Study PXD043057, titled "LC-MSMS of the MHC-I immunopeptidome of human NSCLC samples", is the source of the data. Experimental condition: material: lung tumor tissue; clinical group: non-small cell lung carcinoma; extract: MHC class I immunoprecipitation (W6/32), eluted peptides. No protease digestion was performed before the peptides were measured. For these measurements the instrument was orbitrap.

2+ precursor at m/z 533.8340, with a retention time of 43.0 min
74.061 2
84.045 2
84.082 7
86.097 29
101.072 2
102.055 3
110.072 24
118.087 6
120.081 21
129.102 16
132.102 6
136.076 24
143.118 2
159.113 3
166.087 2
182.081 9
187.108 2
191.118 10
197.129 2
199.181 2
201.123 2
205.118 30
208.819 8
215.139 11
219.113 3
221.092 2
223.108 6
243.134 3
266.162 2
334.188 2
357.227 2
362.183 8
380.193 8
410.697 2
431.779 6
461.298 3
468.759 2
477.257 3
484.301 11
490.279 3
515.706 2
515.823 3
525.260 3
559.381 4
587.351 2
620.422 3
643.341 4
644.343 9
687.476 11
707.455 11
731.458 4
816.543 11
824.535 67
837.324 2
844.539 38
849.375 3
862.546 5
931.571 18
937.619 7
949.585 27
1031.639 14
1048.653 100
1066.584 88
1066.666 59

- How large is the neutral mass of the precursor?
  Neutral mass: 1065.653 Da; formula: (m/z − 1.00728) × 2.

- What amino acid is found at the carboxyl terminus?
  Valine (V).

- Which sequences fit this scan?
  ELHKKLLSV
Confidence in the match: 99%

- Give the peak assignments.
  118.087 (y1), 205.118 (y2), 559.381 (y5), 687.476 (y6), 824.535 (y7), 937.619 (y8), 243.134 (b2), 380.193 (b3), 862.546 (b7), 431.779 (b7++), 949.585 (b8), 187.108 (y2-H2O), 362.183 (b3-H2O), 490.279 (b4-H2O), 731.458 (b6-H2O), 844.539 (b7-H2O), 931.571 (b8-H2O), 102.055 (a1), 215.139 (a2), 1066.666 (precursor), 201.123 (internal-LS), 266.162 (internal-HK), 84.045 (E-H2O immonium), 84.082 (K-NH3 immonium), 86.097 (L/I immonium), 110.072 (H immonium)